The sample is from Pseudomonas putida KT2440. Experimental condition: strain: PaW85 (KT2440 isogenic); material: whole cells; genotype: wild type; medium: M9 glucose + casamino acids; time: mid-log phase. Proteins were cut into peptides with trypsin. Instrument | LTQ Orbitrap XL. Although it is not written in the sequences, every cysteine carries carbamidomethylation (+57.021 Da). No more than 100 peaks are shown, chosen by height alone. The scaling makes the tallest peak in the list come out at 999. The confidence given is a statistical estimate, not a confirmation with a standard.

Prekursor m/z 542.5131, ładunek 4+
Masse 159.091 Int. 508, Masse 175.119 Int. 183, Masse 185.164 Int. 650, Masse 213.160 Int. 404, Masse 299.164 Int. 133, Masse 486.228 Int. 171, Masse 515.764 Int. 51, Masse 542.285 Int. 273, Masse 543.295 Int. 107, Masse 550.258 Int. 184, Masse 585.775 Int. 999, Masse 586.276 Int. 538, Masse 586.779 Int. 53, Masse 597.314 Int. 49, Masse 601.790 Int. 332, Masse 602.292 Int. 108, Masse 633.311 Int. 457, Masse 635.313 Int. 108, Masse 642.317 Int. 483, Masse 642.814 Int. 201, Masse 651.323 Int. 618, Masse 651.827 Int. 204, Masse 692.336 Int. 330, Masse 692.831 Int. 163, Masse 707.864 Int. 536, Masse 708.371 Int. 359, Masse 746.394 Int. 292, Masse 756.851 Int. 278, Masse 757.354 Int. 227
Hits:
1. QPALCQWLAQAGMDHERR (good)
Modified residues: only the fixed ones | Molecular formula: C91H143N31O27S2 | Theoretical neutral mass: 2166.0211 Da | Precursor error: +1.0 ppm | Backbone bonds with an ion: 6 of 17 | From protein: tRNA pseudouridine synthase D (truD, Q88MF2) | Observed mass: 2166.023 Da
Ions assigned:
- 159.091: Imm-W
- 175.119: y1
- 299.164: y4^2+
- 486.228: y8^2+
- 550.258: y9^2+
- 585.775: y10^2+
- 586.276: y10^2+ isotope
- 586.779: y10^2+ 2nd isotope
- 597.314: y4
- 633.311: y11-H2O^2+
- 642.317: y11^2+
- 642.814: y11^2+ isotope